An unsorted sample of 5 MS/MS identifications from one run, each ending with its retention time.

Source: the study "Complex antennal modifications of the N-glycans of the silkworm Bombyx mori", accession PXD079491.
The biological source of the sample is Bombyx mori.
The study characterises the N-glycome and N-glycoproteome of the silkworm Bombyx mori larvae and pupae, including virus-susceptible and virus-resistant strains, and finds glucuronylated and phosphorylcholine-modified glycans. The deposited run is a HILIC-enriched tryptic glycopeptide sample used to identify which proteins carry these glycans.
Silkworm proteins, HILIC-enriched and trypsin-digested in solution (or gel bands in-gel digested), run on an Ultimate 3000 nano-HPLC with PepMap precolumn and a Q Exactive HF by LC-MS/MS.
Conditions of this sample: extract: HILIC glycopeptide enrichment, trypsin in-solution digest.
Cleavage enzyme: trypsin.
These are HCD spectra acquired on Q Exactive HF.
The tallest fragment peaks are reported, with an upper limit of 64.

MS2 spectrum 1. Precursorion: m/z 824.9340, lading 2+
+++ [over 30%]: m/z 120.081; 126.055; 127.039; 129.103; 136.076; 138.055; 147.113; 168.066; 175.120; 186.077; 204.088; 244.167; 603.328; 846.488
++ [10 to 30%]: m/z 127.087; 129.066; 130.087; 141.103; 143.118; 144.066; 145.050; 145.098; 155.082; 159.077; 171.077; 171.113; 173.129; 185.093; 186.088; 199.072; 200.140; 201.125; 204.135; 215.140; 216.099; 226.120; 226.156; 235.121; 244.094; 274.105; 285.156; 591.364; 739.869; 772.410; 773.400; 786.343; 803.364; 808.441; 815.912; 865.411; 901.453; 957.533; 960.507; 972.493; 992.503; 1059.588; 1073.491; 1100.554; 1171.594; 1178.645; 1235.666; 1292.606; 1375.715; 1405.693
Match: VANEGGFQPSAPHIPK
ID confidence: confident
Explained peaks:
* 129.103 = y1-H2O
* 244.167 = y2
* 846.488 = y8
* 147.113 = y1
* 120.081 = immonium F
* 603.328 = internal-PSAPHI
* 591.364 = y5
* 143.118 = a2
* 1405.693 = b14
* 1235.666 = y12
* 130.087 = y1-NH3
* 244.094 = internal-EGG
* 171.113 = b2
* 285.156 = b3
* 1292.606 = b13
* 226.156 = y2-H2O
* 803.364 = b8
* 739.869 = y14++
* 1178.645 = y11
* 786.343 = b8-NH3
tR = 85.4 min

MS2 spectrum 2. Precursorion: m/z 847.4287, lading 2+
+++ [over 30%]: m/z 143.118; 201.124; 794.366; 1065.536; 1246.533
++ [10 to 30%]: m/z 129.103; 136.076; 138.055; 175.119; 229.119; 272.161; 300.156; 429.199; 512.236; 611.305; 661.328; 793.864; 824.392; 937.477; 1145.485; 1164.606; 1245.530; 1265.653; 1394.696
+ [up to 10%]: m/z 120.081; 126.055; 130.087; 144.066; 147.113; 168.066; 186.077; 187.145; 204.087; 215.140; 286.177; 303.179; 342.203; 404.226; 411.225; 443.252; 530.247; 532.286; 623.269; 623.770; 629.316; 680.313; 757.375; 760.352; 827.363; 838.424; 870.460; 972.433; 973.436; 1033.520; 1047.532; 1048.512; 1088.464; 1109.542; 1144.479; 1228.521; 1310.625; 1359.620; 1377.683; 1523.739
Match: (+57.02)-LEETVQLYEQTQR
ID confidence: probable
Explained peaks:
* 143.118 = a1
* 201.124 = internal-TV
* 1065.536 = y8
* 824.392 = y6
* 1394.696 = y11
* 937.477 = y7
* 300.156 = b2
* 272.161 = a2
* 136.076 = immonium Y
* 1265.653 = y10
* 512.236 = b4-H2O
* 1164.606 = y9
* 611.305 = b5-H2O
* 661.328 = y5
* 429.199 = b3
* 175.119 = y1
* 870.460 = b7
* 530.247 = b4
* 532.286 = y4
* 1523.739 = y12
* 1048.512 = y8-NH3
* 757.375 = b6
* 838.424 = parent-H2O++
* 404.226 = y3
* 629.316 = b5
* 1033.520 = b8
* 1047.532 = y8-H2O
* 303.179 = y2
tR = 97.8 min

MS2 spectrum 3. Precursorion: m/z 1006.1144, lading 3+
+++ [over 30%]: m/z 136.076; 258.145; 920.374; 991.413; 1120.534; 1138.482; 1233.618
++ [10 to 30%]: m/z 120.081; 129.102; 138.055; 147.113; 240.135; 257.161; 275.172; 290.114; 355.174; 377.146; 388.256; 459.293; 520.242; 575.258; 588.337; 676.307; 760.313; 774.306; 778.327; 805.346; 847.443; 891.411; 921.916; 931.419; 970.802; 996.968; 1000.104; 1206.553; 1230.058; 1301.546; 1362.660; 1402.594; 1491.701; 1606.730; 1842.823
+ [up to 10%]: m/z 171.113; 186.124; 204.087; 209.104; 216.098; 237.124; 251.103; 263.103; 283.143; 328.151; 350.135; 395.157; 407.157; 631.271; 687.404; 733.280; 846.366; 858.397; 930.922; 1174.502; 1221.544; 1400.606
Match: GSYSYTNTDGKPETITYFADETGYHAQ
ID confidence: confident
Explained peaks:
* 136.076 = immonium Y
* 991.413 = y9
* 1138.482 = y10
* 920.374 = y8
* 1402.594 = y12
* 355.174 = y3
* 120.081 = immonium F
* 575.258 = y5
* 1301.546 = y11
* 676.307 = y6
* 805.346 = y7
* 290.114 = b3-H2O
* 1842.823 = y16
* 931.419 = b17-NH3++
* 921.916 = y16++
* 1230.058 = y22++
* 1000.104 = parent-H2O+++
* 377.146 = b4-H2O
* 930.922 = b17-H2O++
* 395.157 = b4
* 209.104 = internal-HA
* 1221.544 = b22++
* 216.098 = internal-TN
* 1400.606 = b13
* 251.103 = internal-SY
* 1174.502 = b11
* 858.397 = b16++
* 186.124 = internal-GK
* 328.151 = internal-PET
tR = 122.8 min

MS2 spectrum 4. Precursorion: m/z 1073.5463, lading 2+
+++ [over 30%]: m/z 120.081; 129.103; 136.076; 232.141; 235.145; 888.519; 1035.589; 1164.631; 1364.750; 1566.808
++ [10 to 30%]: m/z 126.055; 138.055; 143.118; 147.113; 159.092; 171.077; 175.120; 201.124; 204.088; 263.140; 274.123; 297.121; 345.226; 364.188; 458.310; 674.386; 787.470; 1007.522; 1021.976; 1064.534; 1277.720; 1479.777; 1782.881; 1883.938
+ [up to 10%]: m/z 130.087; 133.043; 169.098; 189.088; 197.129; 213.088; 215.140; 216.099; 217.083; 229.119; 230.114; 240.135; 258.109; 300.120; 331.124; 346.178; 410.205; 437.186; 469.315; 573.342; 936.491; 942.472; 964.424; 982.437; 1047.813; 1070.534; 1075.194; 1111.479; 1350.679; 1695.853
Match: YVTSESDSIEFTITDLIGR
ID confidence: confident
Explained peaks:
* 136.076 = immonium Y
* 1164.631 = y10
* 120.081 = immonium F
* 235.145 = a2
* 1035.589 = y9
* 1566.808 = y14
* 232.141 = y2
* 888.519 = y8
* 1364.750 = y12
* 674.386 = y6
* 263.140 = b2
* 175.120 = y1
* 1479.777 = y13
* 1277.720 = y11
* 787.470 = y7
* 458.310 = y4
* 201.124 = internal-VT
* 1064.534 = parent-H2O++
* 1782.881 = y16
* 171.077 = internal-TS-H2O
* 1883.938 = y17
* 345.226 = y3
* 364.188 = b3
* 1695.853 = y15
* 217.083 = internal-SE
* 942.472 = y17++
* 346.178 = b3-H2O
* 215.140 = internal-TI
* 1111.479 = b10
* 189.088 = internal-TS
* 964.424 = b9-H2O
* 982.437 = b9
* 197.129 = internal-TI-H2O
* 573.342 = y5
* 229.119 = internal-DL
tR = 205.1 min

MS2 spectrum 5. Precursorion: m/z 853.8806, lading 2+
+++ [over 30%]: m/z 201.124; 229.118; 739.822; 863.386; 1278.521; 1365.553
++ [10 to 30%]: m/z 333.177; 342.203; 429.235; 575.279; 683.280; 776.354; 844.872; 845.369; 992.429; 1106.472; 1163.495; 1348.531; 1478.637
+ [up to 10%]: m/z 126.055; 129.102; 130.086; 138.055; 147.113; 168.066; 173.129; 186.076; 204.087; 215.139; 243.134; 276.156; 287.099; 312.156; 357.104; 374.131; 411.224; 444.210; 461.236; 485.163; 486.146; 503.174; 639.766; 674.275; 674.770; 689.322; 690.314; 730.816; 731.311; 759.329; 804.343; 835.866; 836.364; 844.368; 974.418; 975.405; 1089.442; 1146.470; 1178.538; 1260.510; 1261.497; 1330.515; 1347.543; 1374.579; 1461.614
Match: VEISN(+0.98)GNESSNNQGEK
ID confidence: confident
Explained peaks:
* 229.118 = b2
* 1365.553 = y13
* 201.124 = a2
* 1278.521 = y12
* 863.386 = y8
* 739.822 = y14++
* 683.280 = y13++
* 845.369 = parent-NH3++
* 1163.495 = y11
* 776.354 = y7
* 333.177 = y3
* 992.429 = y9
* 844.872 = parent-H2O++
* 342.203 = b3
* 1478.637 = y14
* 1106.472 = y10
* 1348.531 = y13-NH3
* 575.279 = y5
* 429.235 = b4
* 147.113 = y1
* 689.322 = y6
* 1261.497 = y12-NH3
* 1347.543 = y13-H2O
* 461.236 = y4
* 674.770 = y13-NH3++
* 215.139 = internal-EI-CO
* 844.368 = b8
* 129.102 = y1-H2O
* 1146.470 = y11-NH3
* 130.086 = y1-NH3
* 974.418 = y9-H2O
* 975.405 = y9-NH3
* 731.311 = y14-NH3++
* 730.816 = y14-H2O++
* 444.210 = y4-NH3
* 804.343 = y15++
* 411.224 = b4-H2O
* 639.766 = y12++
* 1260.510 = y12-H2O
* 674.275 = y13-H2O++
* 287.099 = internal-N(+0.98)GN
* 276.156 = y2
* 374.131 = internal-SN(+0.98)GN
* 759.329 = y7-NH3
* 1089.442 = y10-NH3
* 1461.614 = y14-NH3
* 1374.579 = b13
* 243.134 = internal-EI
tR = 33.4 min